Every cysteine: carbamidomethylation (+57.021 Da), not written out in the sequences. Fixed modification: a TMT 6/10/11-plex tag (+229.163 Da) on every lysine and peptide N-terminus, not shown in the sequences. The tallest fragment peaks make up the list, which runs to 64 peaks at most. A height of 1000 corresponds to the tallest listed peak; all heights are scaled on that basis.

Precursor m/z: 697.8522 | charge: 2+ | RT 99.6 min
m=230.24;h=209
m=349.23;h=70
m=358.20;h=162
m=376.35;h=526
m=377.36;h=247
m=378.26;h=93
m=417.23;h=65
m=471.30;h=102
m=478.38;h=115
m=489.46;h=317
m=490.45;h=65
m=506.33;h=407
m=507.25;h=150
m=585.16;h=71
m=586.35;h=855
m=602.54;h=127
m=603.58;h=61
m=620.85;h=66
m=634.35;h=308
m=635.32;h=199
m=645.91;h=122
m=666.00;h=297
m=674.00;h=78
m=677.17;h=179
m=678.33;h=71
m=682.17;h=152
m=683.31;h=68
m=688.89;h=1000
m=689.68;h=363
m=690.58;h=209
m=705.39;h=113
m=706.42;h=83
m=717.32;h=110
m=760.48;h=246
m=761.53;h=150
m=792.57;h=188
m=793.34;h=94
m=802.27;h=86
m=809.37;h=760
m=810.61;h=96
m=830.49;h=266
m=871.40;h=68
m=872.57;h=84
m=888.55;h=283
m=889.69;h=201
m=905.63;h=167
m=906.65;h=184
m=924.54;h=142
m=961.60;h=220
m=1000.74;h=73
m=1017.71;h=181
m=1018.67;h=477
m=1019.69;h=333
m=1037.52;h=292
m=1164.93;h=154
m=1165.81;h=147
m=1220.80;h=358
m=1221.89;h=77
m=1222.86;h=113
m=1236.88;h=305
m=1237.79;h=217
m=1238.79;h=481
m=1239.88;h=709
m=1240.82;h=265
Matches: {"QLDMLMGSDR": "almost certain"}
Theoretical neutral mass: 1393.6897 Da
Error: +0.1 ppm
Backbone bonds with an ion: 8 of 9
From protein: RNA-binding protein Luc7 2 (PAPYR_2228, A0ABQ8UTZ1)
Organism: Paratrimastix pyriformis
Precursor neutral mass: 1393.690 Da
Peak labels: 809.37 = y7, 924.54 = y8, 1037.52 = y9, 358.20 = b1, 471.30 = b2, 586.35 = b3, 717.32 = b4, 830.49 = b5, 961.60 = b6, 1018.67 = b7, 1220.80 = b9, 417.23 = y4-NH3, 1000.74 = b7-H2O, 688.89 = p-H2O++, 1019.69 = b7 M+1, 1221.89 = b9 M+1

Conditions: Taxonomy: Paratrimastix pyriformis. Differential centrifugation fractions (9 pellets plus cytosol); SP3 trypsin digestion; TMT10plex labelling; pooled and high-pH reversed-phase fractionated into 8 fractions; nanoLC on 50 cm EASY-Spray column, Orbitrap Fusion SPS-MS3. The sample: material: cells; tmt channels: differential centrifugation subcellular fractions (LOPIT). Digestion protease: trypsin. Fragmentation was carried out by CID, with Orbitrap Fusion as the instrument. Expect fragment mass errors of up to 0.5 m/z.